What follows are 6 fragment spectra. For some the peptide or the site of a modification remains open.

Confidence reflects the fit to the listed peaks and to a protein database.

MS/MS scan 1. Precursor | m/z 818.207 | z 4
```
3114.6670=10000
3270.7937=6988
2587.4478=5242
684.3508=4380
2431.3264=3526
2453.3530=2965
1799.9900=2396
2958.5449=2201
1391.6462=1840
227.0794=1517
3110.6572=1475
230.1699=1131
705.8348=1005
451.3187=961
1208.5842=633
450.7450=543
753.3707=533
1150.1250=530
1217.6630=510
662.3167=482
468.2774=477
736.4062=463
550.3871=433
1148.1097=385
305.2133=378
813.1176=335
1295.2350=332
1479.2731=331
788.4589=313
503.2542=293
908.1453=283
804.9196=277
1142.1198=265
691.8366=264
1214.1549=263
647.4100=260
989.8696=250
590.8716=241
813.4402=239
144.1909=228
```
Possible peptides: unassigned

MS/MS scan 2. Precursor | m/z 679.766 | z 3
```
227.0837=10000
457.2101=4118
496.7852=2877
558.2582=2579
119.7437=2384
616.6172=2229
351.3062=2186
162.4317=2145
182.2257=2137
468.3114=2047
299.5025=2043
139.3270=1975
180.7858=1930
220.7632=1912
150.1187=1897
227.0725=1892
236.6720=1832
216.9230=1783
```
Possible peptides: no confident match

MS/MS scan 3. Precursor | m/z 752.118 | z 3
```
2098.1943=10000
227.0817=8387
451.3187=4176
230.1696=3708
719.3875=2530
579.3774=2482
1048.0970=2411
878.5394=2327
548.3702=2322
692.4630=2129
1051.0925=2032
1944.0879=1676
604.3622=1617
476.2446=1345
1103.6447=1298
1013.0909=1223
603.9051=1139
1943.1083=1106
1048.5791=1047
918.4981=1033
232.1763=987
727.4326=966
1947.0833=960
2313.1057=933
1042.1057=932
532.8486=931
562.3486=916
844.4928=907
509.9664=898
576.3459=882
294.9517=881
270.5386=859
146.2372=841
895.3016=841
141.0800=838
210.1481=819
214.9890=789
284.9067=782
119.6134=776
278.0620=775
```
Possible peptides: unidentified

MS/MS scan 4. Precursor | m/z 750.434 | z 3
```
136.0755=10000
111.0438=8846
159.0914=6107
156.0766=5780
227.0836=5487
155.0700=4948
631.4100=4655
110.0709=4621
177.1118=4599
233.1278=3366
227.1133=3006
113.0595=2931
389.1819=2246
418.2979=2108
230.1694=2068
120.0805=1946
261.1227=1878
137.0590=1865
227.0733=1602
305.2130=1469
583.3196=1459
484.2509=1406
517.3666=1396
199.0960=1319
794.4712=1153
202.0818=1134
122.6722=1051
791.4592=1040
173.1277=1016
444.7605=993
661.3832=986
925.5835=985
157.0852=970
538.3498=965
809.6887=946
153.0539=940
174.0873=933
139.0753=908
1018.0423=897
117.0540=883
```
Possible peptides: unidentified

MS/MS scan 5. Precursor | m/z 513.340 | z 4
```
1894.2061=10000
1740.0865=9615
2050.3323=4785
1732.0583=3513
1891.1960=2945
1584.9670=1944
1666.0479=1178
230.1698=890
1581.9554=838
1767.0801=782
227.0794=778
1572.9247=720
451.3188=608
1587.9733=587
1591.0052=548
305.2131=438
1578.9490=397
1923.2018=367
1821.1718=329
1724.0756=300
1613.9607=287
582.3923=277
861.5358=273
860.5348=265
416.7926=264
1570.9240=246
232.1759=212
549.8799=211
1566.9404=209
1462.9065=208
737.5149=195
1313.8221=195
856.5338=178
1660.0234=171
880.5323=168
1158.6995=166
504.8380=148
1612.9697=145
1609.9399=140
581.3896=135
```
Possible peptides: no peptide assigned

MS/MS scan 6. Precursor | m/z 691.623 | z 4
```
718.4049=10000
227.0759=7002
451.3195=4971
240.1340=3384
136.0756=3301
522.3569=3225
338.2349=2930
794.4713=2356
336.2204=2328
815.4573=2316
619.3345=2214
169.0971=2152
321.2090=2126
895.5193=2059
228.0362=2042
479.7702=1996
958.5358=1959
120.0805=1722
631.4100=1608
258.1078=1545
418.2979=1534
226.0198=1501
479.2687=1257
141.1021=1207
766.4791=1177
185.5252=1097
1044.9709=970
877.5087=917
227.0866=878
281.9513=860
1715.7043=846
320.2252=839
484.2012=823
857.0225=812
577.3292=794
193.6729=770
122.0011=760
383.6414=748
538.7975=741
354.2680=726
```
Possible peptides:
1. (tmtpro)-QADVPAAVTDAAATTPAAEDAAK(tmtpro) 0.90
Organism: Rattus norvegicus
Interpreted peaks:
```
718.4049=10000 = b4
227.0759=7002 = ?
451.3195=4971 = y1
240.1340=3384 = internal PAA
136.0756=3301 = ?
522.3569=3225 = y2
338.2349=2930 = ?
794.4713=2356 = ?
336.2204=2328 = ?
815.4573=2316 = b5
619.3345=2214 = b3
169.0971=2152 = ?
321.2090=2126 = ?
895.5193=2059 = ?
228.0362=2042 = ?
479.7702=1996 = ?
958.5358=1959 = ?
120.0805=1722 = ?
631.4100=1608 = ?
258.1078=1545 = internal DAA
418.2979=1534 = ?
226.0198=1501 = ?
479.2687=1257 = ?
141.1021=1207 = ?
766.4791=1177 = ?
185.5252=1097 = ?
1044.9709=970 = ?
877.5087=917 = ?
227.0866=878 = ?
281.9513=860 = ?
1715.7043=846 = ?
320.2252=839 = ?
484.2012=823 = internal PAAED
857.0225=812 = ?
577.3292=794 = ?
193.6729=770 = ?
122.0011=760 = ?
383.6414=748 = ?
538.7975=741 = y8²⁺
354.2680=726 = ?
```

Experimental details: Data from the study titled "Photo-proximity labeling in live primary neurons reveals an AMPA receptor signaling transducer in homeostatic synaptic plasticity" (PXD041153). Organism: Rattus norvegicus. Digest: trypsin. Mass spectrometer: Orbitrap Exploris 480. Peaks come from MaxQuant's processed lists, in which most multiply charged fragments are given as 1+.